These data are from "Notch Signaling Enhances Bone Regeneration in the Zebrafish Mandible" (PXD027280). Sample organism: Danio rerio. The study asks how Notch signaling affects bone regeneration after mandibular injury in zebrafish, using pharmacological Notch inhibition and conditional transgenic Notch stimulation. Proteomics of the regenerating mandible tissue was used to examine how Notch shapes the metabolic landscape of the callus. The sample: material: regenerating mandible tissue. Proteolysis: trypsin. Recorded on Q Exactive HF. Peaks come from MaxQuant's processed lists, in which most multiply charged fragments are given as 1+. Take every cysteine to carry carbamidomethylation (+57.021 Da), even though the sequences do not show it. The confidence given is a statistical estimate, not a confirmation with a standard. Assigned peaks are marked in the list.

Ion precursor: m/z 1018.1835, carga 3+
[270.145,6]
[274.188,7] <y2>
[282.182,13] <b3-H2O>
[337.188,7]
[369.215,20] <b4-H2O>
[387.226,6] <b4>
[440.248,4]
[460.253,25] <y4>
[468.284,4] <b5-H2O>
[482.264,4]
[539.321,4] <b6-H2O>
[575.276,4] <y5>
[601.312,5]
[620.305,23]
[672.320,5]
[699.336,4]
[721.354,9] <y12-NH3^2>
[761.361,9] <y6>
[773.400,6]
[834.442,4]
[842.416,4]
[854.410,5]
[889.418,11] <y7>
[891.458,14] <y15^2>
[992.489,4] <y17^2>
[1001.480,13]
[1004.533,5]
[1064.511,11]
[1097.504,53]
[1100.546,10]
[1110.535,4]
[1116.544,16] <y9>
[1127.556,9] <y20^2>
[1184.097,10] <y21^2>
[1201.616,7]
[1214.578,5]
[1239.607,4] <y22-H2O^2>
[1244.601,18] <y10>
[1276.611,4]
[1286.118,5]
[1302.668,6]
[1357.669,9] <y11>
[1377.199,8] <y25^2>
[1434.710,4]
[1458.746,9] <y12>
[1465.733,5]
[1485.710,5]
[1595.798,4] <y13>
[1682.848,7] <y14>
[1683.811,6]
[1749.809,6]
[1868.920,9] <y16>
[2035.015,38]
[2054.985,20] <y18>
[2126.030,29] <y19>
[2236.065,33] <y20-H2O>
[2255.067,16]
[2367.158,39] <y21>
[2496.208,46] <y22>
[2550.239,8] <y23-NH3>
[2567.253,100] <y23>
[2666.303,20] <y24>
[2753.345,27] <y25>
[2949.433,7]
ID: VSLSVAELQAADSVSHTLQVQQWDGEVR, confident
Mods: none
Precursor mass error: +0.8 ppm
Matched intensity: 66%
Backbone bonds with an ion: 22 of 27
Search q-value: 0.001
Neutral mass: 3051.529 Da
Stretches of unproven order: V1-L3, V20-Q21, G25-E26, V27-R28